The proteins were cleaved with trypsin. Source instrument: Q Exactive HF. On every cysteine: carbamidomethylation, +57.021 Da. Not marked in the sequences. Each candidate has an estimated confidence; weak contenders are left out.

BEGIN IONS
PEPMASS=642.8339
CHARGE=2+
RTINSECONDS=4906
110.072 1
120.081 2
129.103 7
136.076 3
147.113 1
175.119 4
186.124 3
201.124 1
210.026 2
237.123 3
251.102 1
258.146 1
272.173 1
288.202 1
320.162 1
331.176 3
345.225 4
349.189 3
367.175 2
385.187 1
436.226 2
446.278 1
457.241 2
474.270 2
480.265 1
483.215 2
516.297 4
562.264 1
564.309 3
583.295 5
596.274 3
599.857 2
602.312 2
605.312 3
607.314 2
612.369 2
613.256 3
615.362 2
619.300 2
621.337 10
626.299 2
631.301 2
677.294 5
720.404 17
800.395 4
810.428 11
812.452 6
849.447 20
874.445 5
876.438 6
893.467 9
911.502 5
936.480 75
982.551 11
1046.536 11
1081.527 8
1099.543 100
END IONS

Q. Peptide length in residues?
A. 11 amino acid residues.

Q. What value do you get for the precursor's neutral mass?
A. It is 1283.653 Da, since (m/z − 1.00728) × 2 gives that value.

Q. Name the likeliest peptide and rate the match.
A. GKYSEVFEGLR (0.99)

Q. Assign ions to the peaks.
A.
1099.543 → y9
936.480 → y8
849.447 → y7
720.404 → y6
621.337 → y5
1081.527 → y9-H2O
175.119 → y1
345.225 → y3
186.124 → b2
331.176 → b3-H2O
605.312 → y10-H2O 2+
349.189 → b3
136.076 → imm(Y)
120.081 → imm(F)
457.241 → y4-NH3
474.270 → y4
251.102 → YS internal
288.202 → y2

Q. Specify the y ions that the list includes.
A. y1, y2, y3, y4, y5, y6, y7, y8 and y9.

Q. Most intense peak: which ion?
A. The ion y9 gives the peak at m/z 1099.543; it corresponds to the last 9 residues (YSEVFEGLR), charge 1+.

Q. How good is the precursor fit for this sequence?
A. +1.7 ppm, based on a calculated m/z of 642.8328.

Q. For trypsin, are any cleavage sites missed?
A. The peptide has 1, after K2.